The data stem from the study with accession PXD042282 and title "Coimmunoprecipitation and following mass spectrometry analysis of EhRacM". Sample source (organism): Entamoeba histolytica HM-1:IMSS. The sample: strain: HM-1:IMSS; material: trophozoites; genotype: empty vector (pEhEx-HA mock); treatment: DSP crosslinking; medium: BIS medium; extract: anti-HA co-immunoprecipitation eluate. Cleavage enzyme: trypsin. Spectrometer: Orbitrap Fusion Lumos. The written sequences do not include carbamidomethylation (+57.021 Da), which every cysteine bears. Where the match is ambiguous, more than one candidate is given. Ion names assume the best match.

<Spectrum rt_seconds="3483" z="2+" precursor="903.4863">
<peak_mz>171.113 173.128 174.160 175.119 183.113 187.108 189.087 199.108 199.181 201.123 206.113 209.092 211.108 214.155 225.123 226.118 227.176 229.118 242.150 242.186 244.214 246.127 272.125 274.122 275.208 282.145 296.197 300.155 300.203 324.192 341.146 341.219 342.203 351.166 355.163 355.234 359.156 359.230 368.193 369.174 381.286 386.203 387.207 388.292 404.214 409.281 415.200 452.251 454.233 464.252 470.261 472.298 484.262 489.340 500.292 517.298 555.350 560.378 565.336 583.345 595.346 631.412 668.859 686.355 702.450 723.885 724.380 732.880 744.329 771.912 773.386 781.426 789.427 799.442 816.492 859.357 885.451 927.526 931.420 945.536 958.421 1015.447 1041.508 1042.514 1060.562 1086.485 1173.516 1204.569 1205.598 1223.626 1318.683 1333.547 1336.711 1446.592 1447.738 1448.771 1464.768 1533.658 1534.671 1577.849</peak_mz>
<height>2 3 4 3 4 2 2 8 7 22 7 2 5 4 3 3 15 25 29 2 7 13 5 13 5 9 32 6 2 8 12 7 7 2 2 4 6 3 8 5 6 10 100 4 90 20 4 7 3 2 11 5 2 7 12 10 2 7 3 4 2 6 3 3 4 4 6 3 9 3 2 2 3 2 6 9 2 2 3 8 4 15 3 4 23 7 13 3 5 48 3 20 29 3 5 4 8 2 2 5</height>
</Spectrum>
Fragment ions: 201.12 (a2); 211.11 (b2-H2O); 229.12 (b2); 275.21 (y2); 324.19 (b3-H2O); 341.22 (int(VLQ)); 342.20 (b3); 355.23 (int(LQL)); 388.29 (y3); 452.25 (b4-H2O); 470.26 (b4); 489.34 (y4); 555.35 (a5); 560.38 (y5); 565.34 (b5-H2O); 583.35 (b5); 631.41 (y6); 668.86 (y12++); 702.45 (y7); 723.89 (y13-H2O++); 724.38 (y13-NH3++); 789.43 (y14++); 816.49 (y8); 927.53 (y9-H2O); 945.54 (y9); 1060.56 (y10); 1223.63 (y11); 1336.71 (y12); 1447.74 (y13-NH3); 1464.77 (y13); 1577.85 (y14)
Suggested sequence: EVLQLYDENAAATLKK (confidence 0.99)
Molecular formula: C80H132N20O27
Monoisotopic mass: 1804.9571 Da
Mass error: +0.5 ppm
Share of listed intensity explained: 32%
Bonds covered: 13 of 15
Protein match: Actin-related protein 2 (EHI_111050, C4M5I6)
Taxon: Entamoeba histolytica
Residues the ladder does not order: E1-V2